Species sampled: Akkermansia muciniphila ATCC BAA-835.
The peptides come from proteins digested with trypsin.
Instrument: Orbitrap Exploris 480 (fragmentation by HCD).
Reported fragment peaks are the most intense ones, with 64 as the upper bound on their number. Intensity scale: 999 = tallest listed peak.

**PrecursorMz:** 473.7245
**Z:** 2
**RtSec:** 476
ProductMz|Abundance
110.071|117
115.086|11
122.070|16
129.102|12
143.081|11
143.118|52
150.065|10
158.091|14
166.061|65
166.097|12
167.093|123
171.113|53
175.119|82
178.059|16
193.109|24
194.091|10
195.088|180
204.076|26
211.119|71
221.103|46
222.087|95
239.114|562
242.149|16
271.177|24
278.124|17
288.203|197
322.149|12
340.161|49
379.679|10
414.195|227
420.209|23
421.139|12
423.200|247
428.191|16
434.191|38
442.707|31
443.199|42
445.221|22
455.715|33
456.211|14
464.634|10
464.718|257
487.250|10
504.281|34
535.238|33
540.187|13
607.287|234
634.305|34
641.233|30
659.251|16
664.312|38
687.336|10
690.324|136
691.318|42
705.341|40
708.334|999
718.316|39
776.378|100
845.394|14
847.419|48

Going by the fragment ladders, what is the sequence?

Neutral precursor mass: 945.434 Da, from m/z 473.7245 at charge 2+.

Series: y; read from: C-terminus; start: water plus a proton (19.018):
y1 175.119: +156.101 = R
y2 288.203: +113.084 = L/I
y4 504.281: +216.078 = a gap, perhaps C + L/I, or D + T, or E + S
y5 607.287: +103.006 = C
y6 708.334: +101.047 = T
y7 845.394: +137.060 = H
Delta mass, final y ion to intact peptide (MH+): 101.05 = T

Series: b; read from: N-terminus; start: a proton (1.007):
b2 239.114: +238.107 = a gap, perhaps H + T
b3 340.161: +101.047 = T
b ion 659.251: +319.090 = residues left unassigned
Delta mass, final b ion to full peptide (MH+ minus water): 269.18 = a gap, perhaps L/I + R

That gives THTC(216.078 Da)LR; these steps do not settle the rest. Each L may be isoleucine.

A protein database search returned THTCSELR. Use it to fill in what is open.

Gap 216.078 -> SE (216.075)
The peptide's calculated mass is 945.434 Da.

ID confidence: 99%
Explained peaks: 110.07 [immonium H], 158.09 [y1-NH3], 175.12 [y1], 211.12 [a2], 221.10 [b2-H2O], 222.09 [b4++], 239.11 [b2], 271.18 [y2-NH3], 288.20 [y2], 322.15 [b3-H2O], 340.16 [b3], 414.20 [y7-H2O++], 421.14 [int. TCSE], 423.20 [y7++], 464.72 [precursor-H2O++], 487.25 [y4-NH3], 504.28 [y4], 607.29 [y5], 641.23 [b6-H2O], 659.25 [b6], 690.32 [y6-H2O], 708.33 [y6], 845.39 [y7]